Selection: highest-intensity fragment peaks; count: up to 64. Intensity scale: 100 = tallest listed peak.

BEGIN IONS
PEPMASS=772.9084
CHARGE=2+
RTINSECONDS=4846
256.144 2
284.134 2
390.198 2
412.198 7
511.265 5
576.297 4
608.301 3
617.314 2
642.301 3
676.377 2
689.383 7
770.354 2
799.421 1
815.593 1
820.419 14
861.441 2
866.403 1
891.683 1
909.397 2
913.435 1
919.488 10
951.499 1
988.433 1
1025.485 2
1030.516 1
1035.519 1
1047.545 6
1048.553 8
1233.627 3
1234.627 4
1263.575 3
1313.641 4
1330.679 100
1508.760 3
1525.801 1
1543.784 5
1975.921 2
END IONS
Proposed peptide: TIPWQVMLSVEGGK, 99%
Mods: none
Molecular formula: C70H113N17O20S
Precursor error: -3.0 ppm
Share of listed intensity explained: 82%
Bond coverage: 8 of 13
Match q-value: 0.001
Order not fixed by the main ion series: T1-I2, S9-V10, E11-K14
Matched peaks: y4 at 390.20, int. PWQ at 412.20, int. PWQV at 511.27, y6 at 576.30, y11++ at 617.31, int. PWQVM at 642.30, y7 at 689.38, y8 at 820.42, y9 at 919.49, b8-H2O at 951.50, y10-NH3 at 1030.52, y10 at 1047.55, y10 isotope at 1048.55, y11 at 1233.63, y11 isotope at 1234.63, y12-NH3 at 1313.64, y12 at 1330.68

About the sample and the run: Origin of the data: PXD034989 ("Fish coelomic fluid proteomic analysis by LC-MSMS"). Peptides were generated by digestion with trypsin. The peptides were measured on timsTOF Pro.